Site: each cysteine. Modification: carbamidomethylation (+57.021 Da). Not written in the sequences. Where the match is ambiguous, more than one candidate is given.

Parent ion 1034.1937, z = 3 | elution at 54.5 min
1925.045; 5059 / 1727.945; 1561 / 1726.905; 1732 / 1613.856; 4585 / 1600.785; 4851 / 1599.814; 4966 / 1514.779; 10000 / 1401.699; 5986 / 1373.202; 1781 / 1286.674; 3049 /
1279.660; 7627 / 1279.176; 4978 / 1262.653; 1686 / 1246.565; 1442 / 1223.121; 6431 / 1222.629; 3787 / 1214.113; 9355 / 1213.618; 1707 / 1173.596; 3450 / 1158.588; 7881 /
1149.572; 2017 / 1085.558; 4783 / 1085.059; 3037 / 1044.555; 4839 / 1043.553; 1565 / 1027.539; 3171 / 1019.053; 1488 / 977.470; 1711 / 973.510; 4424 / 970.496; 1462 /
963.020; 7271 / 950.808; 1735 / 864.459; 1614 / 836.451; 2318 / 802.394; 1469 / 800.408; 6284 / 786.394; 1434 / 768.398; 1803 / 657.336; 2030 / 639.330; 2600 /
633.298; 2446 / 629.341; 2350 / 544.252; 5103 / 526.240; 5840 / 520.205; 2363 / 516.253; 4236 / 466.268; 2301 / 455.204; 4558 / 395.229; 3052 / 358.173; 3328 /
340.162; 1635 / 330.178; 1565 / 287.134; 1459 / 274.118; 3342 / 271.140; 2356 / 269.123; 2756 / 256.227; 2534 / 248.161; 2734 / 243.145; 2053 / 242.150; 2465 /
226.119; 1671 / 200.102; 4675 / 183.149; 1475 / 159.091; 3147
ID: AAGASWIQFDEPTLVLDLEAHQLEAFTK
P(correct): 99%
Modifications: none
Formula: C142H214N34O44
Intensity explained: 70%
Backbone bonds with an ion: 20 of 27
Neutral mass: 3099.559 Da
Labelled peaks: 159.091 imm(W), 200.102 b3, 242.150 internal IQ, 243.145 a4, 248.161 y2, 271.140 b4, 274.118 internal SW, 287.134 internal AGAS, 330.178 a5, 340.162 b5-H2O, 358.173 b5, 395.229 y3, 466.268 y4, 520.205 internal QFDE, 526.240 b6-H2O, 544.252 b6, 629.341 a7, 639.330 b7-H2O, 657.336 b7, 836.451 y7, 963.020 y17²⁺, 973.510 y8, 1027.539 y18²⁺, 1044.555 y9, 1085.059 y19²⁺, 1085.558 y19²⁺ isotope, 1149.572 y20-H2O²⁺, 1158.588 y20²⁺, 1173.596 y10, 1213.618 y21-H2O²⁺, 1214.113 y21-NH3²⁺, 1222.629 y21²⁺, 1223.121 y21²⁺ isotope, 1279.176 y22²⁺, 1286.674 y11, 1401.699 y12, 1514.779 y13, 1613.856 y14, 1925.045 y17

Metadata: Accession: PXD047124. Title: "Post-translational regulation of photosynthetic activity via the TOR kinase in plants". Sample origin: Nicotiana benthamiana. The sample: material: leaf; treatment: biotin labelling; time: 2 h; extract: streptavidin enrichment of biotinylated proteins. Digestion enzyme: trypsin. The fragmentation method was HCD, and the measurements were made on Q Exactive.